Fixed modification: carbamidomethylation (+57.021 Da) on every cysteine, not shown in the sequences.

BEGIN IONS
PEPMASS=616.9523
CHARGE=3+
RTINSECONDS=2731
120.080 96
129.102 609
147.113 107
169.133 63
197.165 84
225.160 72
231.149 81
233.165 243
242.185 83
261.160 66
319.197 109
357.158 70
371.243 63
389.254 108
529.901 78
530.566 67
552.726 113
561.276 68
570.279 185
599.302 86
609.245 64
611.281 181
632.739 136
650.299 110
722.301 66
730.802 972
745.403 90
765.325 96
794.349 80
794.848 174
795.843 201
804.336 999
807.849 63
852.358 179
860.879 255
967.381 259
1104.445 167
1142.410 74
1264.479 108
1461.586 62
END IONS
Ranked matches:
* KLFPVCHDSDESDTAK (99%)
PTMs: only the fixed ones
Formula: C78H121N21O29S
Theoretical neutral mass: 1847.8360 Da
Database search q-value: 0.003
Source protein: DNA (cytosine-5)-methyltransferase 3A (DNMT3A, Q9Y6K1)
Position in protein: 382-397
Neutral mass: 1847.835 Da
Cleavage: one end was not made by the enzyme
Ion assignments:
804.336,y14++
730.802,y13++
129.102,y1-H2O
967.381,y9
860.879,y15++
233.165,internal LF-CO
611.281,precursor-NH3+++
852.358,y8
1104.445,y10
632.739,y11++
552.726,y10++
650.299,y6
319.197,y3
389.254,b3
1264.479,y11
147.113,y1
765.325,y7
120.080,imm(F)
745.403,b6
242.185,b2
225.160,b2-NH3
357.158,internal PVC
261.160,internal LF
609.245,internal PVCHD
371.243,b3-H2O

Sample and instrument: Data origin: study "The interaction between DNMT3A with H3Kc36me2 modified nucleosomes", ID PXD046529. The sample is from Homo sapiens. The sample: material: recombinant DNMT3A1 (1-427) in complex with H3Kc36me2 nucleosomes; treatment: EDC/sulfo-NHS cross-linking; extract: gel bands above DNMT3A1 1-427, tryptic digest. Digested with trypsin. The peptides were measured on Orbitrap Fusion Lumos.